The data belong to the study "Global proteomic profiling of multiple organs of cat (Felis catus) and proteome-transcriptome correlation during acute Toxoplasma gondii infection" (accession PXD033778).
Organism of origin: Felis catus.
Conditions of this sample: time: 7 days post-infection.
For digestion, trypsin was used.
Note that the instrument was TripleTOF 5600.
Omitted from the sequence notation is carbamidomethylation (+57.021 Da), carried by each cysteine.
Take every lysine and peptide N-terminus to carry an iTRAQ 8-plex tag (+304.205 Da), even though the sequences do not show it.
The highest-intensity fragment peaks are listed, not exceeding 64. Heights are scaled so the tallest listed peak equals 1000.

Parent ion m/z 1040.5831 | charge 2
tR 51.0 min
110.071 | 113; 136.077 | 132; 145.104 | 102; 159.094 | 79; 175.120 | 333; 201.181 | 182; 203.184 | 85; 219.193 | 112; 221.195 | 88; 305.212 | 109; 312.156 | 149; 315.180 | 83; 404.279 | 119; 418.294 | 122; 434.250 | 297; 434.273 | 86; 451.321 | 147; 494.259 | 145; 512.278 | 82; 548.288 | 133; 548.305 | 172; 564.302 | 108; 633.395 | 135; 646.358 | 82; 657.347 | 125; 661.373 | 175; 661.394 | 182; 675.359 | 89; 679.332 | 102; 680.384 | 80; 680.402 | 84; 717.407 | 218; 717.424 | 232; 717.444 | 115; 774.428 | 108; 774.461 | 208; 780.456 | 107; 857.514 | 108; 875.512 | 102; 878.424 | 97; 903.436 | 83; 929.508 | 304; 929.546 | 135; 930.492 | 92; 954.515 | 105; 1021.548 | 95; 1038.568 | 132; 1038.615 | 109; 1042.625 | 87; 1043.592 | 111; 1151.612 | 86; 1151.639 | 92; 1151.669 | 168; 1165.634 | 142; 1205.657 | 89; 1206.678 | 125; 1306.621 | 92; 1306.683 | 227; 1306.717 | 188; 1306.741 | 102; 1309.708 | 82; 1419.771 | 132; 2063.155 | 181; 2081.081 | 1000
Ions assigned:
175.120: y1+
717.424: y6+
929.508: y8+
1205.657: y10+
1306.717: y11+
1419.771: y12+
434.250: b1+
548.305: b2+
661.373: b3+
774.461: b4+
875.512: b5+
1038.568: b6+
1151.669: b7+
857.514: b5-H2O+
1021.548: b6-NH3+
633.395: a3+
136.077: imm Y
305.212: whole tag
Best candidate: ENLLTYLPDSLTQLR
Assignment confidence: 0.99
Monoisotopic mass: 2079.1519 Da
Cleavages seen: 9 of 14
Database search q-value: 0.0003
Precursor neutral mass: 2079.152 Da
Residues the ladder does not order: P8-D9, S10-L14